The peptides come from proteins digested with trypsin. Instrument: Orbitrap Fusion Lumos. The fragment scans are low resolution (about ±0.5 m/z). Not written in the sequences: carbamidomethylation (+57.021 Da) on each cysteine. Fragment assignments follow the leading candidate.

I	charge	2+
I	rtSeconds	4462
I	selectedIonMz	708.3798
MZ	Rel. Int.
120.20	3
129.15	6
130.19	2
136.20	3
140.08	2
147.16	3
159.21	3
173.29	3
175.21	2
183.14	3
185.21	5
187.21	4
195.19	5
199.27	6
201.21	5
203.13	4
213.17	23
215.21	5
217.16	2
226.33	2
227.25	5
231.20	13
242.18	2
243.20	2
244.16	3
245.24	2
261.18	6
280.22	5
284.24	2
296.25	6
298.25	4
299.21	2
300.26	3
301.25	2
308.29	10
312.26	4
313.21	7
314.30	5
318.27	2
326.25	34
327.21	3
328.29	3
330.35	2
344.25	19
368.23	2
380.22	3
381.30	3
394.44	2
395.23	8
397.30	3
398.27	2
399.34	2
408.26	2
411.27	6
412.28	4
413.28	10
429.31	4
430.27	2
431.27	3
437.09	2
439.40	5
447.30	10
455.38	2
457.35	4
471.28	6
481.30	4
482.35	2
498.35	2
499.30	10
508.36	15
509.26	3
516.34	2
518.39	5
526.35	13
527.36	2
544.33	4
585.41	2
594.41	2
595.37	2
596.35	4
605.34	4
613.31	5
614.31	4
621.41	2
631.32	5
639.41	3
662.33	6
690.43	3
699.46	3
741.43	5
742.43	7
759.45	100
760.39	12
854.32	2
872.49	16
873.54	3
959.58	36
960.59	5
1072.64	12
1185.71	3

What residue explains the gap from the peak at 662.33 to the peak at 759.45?
gap=97.12; residue=proline (P); residue mass=97.05

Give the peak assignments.
  147.16 y1 +K
  261.18 y2 +N
  447.30 y3 +W
  518.39 y4 +A
  605.34 y5 +S
  662.33 y6 +G
  759.45 y7 +P
  872.49 y8 +L
  959.58 y9 +S
  1072.64 y10 +L
  1185.71 y11 +L
  231.20 b2 +ET
  344.25 b3 +L
  457.35 b4 +L
  544.33 b5 +S
  129.15 y1-18
  243.20 y2-18
  244.16 y2-17
  741.43 y7-18
  742.43 y7-17
  213.17 b2-18
  326.25 b3-18
  439.40 b4-18
  526.35 b5-18
  639.41 b6-18
  203.13 a2
  516.34 a5
  159.21 W immonium
  527.36 b5-18+i
  760.39 y7+i
  873.54 y8+i
  960.59 y9+i

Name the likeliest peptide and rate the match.
ETLLSLPGSAWNK
Estimated confidence: 99%

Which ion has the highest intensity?
That's y7 at m/z 759.45, in other words the last 7 residues (PGSAWNK), charge 1+.